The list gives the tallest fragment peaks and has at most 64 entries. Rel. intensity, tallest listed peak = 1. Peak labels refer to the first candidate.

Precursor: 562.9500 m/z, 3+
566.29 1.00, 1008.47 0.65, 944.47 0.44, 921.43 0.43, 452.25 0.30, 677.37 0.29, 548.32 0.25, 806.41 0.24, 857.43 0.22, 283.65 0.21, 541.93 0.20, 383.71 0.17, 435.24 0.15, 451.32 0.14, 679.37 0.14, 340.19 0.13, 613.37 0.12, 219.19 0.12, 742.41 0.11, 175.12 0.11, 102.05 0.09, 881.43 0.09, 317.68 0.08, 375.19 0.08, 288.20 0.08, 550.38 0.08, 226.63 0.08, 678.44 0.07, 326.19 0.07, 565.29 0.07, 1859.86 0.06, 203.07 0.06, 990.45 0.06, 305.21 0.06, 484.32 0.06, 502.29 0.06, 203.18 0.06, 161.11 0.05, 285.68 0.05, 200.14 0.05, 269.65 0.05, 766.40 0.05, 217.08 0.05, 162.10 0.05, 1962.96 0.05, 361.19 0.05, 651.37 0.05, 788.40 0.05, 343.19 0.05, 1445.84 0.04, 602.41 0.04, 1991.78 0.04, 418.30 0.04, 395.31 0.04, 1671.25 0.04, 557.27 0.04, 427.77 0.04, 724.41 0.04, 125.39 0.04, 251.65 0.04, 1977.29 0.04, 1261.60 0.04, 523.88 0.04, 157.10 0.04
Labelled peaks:
| m/z | ion |
|---|---|
| 566.29 | b2 |
| 1008.47 | y8 |
| 944.47 | y8-64 |
| 921.43 | y7 |
| 452.25 | b1 |
| 677.37 | y5 |
| 548.32 | y4 |
| 806.41 | y6 |
| 857.43 | y7-64 |
| 435.24 | y3 |
| 679.37 | b3 |
| 613.37 | y5-64 |
| 742.41 | y6-64 |
| 175.12 | y1 |
| 102.05 | Imm-E |
| 881.43 | b5 |
| 288.20 | y2 |
| 203.07 | internal SD |
| 305.21 | whole tag |
| 484.32 | y4-64 |
| 502.29 | b2-64 |
| 766.40 | b4 |
| 788.40 | y6-18 |
| 557.27 | p-17(3+) |
Assignment: (itraq8)-M(ox)NLSDEEIM(ox)IR
Confidence: 0.99
Calculated mass: 1685.8271 Da; Error: +0.6 ppm; Explained intensity: 65%

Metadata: In terms of species, the sample is from Phaeodactylum tricornutum. The sample: material: cells; fraction: fraction 4. The experiment used LTQ Orbitrap Velos as its mass spectrometer.